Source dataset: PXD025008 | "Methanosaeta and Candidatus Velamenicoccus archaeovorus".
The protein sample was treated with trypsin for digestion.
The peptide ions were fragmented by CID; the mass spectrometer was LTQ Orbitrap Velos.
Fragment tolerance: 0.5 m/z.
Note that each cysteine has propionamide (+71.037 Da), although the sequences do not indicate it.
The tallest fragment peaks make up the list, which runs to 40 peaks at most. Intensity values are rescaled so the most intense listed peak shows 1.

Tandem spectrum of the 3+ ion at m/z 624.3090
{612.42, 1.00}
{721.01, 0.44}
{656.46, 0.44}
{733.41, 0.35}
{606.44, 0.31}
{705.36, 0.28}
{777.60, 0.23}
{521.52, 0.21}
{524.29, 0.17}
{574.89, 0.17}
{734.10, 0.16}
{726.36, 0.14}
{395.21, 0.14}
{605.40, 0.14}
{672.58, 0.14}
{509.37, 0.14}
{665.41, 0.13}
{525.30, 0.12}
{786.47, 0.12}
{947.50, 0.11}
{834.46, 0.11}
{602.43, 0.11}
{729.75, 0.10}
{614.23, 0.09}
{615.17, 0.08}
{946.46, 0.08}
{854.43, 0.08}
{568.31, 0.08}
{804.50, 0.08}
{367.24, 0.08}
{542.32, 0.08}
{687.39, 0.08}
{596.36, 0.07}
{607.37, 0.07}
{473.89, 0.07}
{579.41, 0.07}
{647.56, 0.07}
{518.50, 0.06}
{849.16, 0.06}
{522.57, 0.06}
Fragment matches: 568.31 [y4]; 726.36 [y6]; 854.43 [y7]; 665.41 [y12^2]; 729.75 [y13^2]; 542.32 [b5]; 705.36 [b6]; 804.50 [b7]; 946.46 [b9]; 473.89 [b9^2]; 509.37 [b10^2]; 734.10 [b14^2]; 849.16 [b16^2]; 574.89 [y11-H2O^2]; 656.46 [y12-H2O^2]; 721.01 [y13-H2O^2]; 777.60 [y14-H2O^2]; 395.21 [b4-H2O]; 524.29 [b5-H2O]; 687.39 [b6-H2O]; 786.47 [y14^2 or b7-H2O]
Top candidate: EGIIEYVAAAQTGYETR
Certainty: 0.99
Runners-up: none in contention
PTMs: none | Monoisotopic mass: 1869.9109 Da | Mass error: -3.0 ppm | Matched intensity: 50% | Backbone bonds with an ion: 10 of 16 | Neutral mass: 1869.905 Da